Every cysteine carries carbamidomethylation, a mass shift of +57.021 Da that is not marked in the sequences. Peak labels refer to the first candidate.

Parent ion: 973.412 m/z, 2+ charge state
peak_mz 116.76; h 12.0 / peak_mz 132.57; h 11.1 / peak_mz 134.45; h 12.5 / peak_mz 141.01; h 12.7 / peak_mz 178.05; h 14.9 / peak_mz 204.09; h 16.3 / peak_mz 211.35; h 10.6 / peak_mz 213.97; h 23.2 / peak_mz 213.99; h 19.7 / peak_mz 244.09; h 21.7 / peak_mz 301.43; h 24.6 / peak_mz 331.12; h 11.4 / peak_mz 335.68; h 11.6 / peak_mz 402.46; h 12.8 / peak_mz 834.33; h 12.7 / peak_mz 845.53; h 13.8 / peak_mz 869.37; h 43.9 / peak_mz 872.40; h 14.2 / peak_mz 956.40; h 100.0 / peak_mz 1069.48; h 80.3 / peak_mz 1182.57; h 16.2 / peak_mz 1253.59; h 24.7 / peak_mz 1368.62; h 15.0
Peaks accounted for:
y_8	869.37
y_9	956.40
y_10	1069.48
y_11	1182.57
y_12	1253.59
y_13	1368.62
b_2	244.09
b_3	331.12
Call: DQSSCDALLSGSSTCETK
Confidence: probable, 90%
Mods: only the fixed ones
Molecular formula: C74H124N22O35S2
Theoretical neutral mass: 1944.8041 Da
Share of listed intensity explained: 58%
Backbone bonds with an ion: 8 of 17
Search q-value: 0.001
Protein's organism: Danio rerio
Measured neutral mass: 1944.809 Da

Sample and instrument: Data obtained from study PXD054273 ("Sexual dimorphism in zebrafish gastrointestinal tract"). In terms of species, the sample is from Danio rerio. Recorded for this sample: material: gastrointestinal tract. Proteins were proteolysed with trypsin. Recorded with HCD fragmentation (instrument: Q Exactive HF).